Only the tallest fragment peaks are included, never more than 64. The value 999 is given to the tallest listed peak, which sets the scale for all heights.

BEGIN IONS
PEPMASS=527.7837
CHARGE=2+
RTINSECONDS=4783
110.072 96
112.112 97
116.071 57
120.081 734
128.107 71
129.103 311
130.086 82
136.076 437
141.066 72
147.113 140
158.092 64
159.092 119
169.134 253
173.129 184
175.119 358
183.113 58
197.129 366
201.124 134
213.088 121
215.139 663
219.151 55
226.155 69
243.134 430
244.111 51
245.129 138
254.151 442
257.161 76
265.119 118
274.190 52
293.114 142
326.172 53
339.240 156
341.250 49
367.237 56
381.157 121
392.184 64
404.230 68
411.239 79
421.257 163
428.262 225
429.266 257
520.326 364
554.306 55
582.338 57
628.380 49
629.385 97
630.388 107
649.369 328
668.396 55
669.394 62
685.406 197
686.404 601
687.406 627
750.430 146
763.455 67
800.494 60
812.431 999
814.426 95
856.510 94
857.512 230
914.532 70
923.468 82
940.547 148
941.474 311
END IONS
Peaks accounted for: 175.119 y1; 274.190 y2; 421.257 y3; 520.326 y4; 649.369 y5; 812.431 y6; 941.474 y7; 243.134 b2; 158.092 y1-NH3; 257.161 y2-NH3; 404.230 y3-NH3; 923.468 y7-H2O; 215.139 a2; 265.119 internal EY-CO; 293.114 internal EY; 392.184 internal YEV; 120.081 imm F; 136.076 imm Y
Peptide: LEYEVFVR [99%]
Modifications: none
Molecular formula: C50H75N11O14
Calculated mass: 1053.5495 Da
Share of listed intensity explained: 45%
Cleavages seen: 7 of 7
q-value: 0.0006
Observed mass: 1053.553 Da
Residues whose order the peaks leave open: none

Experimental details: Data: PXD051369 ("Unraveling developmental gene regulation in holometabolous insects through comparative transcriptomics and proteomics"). Source organism: Bombyx mori. Cleaved with trypsin. MS instrument: Orbitrap Exploris 480 | fragmentation: HCD.